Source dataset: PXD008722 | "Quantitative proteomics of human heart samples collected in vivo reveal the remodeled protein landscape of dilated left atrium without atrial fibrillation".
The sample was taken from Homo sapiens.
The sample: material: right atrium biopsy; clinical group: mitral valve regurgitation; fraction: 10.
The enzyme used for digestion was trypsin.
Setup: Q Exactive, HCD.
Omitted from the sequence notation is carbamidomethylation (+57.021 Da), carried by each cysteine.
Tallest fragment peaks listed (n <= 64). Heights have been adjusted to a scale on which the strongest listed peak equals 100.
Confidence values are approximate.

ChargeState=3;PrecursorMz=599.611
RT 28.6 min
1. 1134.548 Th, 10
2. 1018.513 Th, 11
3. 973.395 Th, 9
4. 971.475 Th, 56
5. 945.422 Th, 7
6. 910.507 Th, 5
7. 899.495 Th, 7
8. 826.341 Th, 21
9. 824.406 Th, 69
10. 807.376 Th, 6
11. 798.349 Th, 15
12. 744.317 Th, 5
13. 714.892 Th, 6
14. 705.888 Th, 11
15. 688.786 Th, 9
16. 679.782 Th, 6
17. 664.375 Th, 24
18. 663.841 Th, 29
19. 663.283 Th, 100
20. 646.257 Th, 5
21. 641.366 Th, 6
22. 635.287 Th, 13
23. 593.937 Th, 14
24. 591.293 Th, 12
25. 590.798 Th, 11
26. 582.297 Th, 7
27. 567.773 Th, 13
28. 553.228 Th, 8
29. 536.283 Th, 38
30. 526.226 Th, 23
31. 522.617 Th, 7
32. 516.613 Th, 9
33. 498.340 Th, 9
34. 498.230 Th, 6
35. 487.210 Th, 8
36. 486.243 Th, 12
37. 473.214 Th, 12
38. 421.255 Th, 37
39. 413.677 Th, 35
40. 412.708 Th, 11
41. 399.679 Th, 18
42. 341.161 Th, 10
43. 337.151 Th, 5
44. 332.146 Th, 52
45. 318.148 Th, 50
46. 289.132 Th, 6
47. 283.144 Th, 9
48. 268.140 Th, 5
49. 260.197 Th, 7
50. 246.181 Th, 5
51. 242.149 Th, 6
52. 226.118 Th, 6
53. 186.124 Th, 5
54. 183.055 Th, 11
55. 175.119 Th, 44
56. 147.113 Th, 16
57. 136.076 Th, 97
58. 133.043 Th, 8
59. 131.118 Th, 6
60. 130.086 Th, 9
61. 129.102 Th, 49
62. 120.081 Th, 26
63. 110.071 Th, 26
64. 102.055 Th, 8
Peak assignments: [(175.119, "y1"), (421.255, "y3"), (536.283, "y4"), (664.375, "y5"), (824.406, "y6"), (412.708, "y6²⁺"), (971.475, "y7"), (486.243, "y7²⁺"), (1134.548, "y8"), (567.773, "y8²⁺"), (268.140, "b2"), (526.226, "b4"), (663.283, "b5"), (332.146, "b5²⁺"), (826.341, "b6"), (413.677, "b6²⁺"), (487.210, "b7²⁺"), (688.786, "b10²⁺"), (807.376, "y6-NH3"), (646.257, "b5-NH3"), (679.782, "b10-H2O²⁺"), (498.230, "a4"), (635.287, "a5"), (798.349, "a6"), (593.937, "precursor-NH3³⁺"), (289.132, "internal CK"), (102.055, "E immonium"), (110.071, "H immonium"), (120.081, "F immonium"), (133.043, "C(cam) immonium"), (136.076, "Y immonium")]
Matches:
#1 (pyro)-QREEHYFCKDFVR (confidence 99%)
Theoretical neutral mass: 1795.8100 Da
Explained intensity: 68%
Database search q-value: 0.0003
Protein: ADP-ribose glycohydrolase MACROD1 (MACROD1, Q9BQ69)
Position in protein: 109-121
Taxon: Homo sapiens
Stretches of unproven order: Q1-R2, F11-V12